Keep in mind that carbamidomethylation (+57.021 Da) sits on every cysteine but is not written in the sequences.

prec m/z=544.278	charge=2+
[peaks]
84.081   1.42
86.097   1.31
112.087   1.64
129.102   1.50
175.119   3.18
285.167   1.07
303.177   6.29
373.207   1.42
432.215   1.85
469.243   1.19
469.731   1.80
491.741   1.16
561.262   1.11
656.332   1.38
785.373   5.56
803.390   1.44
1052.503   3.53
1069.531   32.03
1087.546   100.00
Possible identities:
1) QRELEEQR - 90%
Mods: none
Elemental formula: C43H74N16O17
Theoretical neutral mass: 1086.5418 Da
Bond coverage: 5 of 7
Species: Pseudomonas aeruginosa
Precursor neutral mass: 1086.541 Da
Stretches of unproven order: Q1-R2, E3-L4
Labelled peaks: 86.097 = imm(L/I); 112.087 = imm(R-NH3); 175.119 = y1; 285.167 = b2; 303.177 = y2; 432.215 = y3; 561.262 = y4; 656.332 = b5; 785.373 = b6; 803.390 = y6; 1087.546 = parent

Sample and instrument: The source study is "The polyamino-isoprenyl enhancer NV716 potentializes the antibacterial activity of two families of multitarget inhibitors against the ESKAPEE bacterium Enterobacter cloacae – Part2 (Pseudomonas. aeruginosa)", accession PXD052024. Sample organism: Pseudomonas aeruginosa BWHPSA046. Conditions of this sample: strain: PAO1; material: total cell lysate; extract: streptavidin enrichment of desthiobiotin-clicked proteins. Protease: trypsin. Spectra from Q Exactive Plus. Fragments with a clear isotope pattern were recalculated as singly charged ions.